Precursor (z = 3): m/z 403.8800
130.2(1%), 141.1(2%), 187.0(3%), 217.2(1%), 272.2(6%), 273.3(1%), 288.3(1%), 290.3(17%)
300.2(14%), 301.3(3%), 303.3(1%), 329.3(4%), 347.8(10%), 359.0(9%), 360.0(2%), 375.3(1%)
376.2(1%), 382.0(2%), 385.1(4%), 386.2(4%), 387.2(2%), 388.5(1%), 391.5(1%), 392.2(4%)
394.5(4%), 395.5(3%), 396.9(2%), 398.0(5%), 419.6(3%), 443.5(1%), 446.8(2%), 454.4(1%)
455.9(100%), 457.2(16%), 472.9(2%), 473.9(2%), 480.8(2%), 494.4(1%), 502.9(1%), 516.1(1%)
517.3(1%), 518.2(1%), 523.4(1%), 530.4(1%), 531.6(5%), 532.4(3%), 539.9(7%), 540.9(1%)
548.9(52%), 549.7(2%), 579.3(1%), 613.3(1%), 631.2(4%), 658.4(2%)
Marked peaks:
ion	m/z
y4++	290.3
y5++	347.8
y7++	455.9
y8++	548.9
b2	300.2
b5	631.2
b8++	532.4
a2	272.2
Sequences that fit:
- LWTDDYLRK	0.99
Monoisotopic mass: 1208.6190 Da; Precursor mass error: -0.7 ppm; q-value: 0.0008

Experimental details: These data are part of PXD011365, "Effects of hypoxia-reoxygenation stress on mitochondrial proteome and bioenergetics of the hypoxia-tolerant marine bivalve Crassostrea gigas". The analysed material came from Magallana gigas. Sample conditions: material: gill mitochondria; extract: phosphoprotein-enriched mitochondrial proteins. Enzymatic digestion was performed using trypsin. The fragment scans are low resolution (about ±0.5 m/z).